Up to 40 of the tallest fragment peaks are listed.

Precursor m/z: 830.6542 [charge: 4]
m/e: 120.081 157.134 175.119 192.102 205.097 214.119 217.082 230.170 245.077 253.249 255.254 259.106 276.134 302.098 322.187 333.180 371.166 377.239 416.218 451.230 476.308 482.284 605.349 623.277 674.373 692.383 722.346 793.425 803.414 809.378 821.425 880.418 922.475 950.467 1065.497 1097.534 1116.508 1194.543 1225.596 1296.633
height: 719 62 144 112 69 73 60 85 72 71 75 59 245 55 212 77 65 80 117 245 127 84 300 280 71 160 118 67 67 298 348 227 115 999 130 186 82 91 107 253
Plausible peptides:
1. [TMT6plex]-FVESEEFQALNVGFALDEGQASVGDEFR (prob. 99%)
Modifications: a TMT 6/10/11-plex tag on the N-terminus
Elemental formula: C145[13C]4H220N35[15N]O50
Error: -0.2 ppm
Share of listed intensity explained: 88%
Cleavages seen: 18 of 27
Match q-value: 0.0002
Protein: N-acyl-aliphatic-L-amino acid amidohydrolase (KIW84_022447, A0A9D4YEF2)
Residues the ladder does not order: L10-D17, G19-Q20, G24-D25
Ion assignments:
120.08,immonium F
175.12,y1
205.10,int GF
214.12,int NV
217.08,int ES
230.17,cleaved tag
245.08,int DE
276.13,int FQ
302.10,int DEG
322.19,y2
377.24,b1
451.23,y3
476.31,b2
605.35,b3
623.28,y5
674.37,b4-H2O
692.38,b4
722.35,y6
793.43,a5
803.41,b5-H2O
809.38,y7
821.43,b5
880.42,y8
922.48,a6
950.47,b6
1065.50,y10
1097.53,b7
1194.54,y11
1225.60,b8
1296.63,b9

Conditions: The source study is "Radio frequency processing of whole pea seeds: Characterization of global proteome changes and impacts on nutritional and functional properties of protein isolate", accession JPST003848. Biological source: Lathyrus oleraceus subsp. oleraceus. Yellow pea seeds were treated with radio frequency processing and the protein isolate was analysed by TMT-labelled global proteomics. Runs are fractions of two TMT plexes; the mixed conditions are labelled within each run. Experimental condition: material: seed protein isolate. The enzyme used for digestion was trypsin. Spectrometer: Q Exactive.